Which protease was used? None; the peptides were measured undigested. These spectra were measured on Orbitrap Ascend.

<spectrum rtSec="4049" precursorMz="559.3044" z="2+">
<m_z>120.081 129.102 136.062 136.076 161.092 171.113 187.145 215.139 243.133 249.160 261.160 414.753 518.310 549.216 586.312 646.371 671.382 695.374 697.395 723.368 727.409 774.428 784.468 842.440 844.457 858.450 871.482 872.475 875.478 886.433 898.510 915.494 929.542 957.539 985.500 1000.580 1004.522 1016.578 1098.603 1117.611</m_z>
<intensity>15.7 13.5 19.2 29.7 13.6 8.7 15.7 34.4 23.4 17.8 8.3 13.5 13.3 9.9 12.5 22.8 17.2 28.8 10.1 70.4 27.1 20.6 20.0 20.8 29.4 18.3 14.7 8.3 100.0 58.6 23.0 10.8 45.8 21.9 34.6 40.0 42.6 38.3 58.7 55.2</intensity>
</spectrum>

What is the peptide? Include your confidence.
IETQQLMRV (confidence 99%)

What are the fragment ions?
  215.139 a2
  243.133 b2
  518.310 y4
  646.371 y5
  695.374 b6-18
  774.428 y6
  858.450 y7-17
  875.478 y7
  1004.522 y8
  1117.611 parent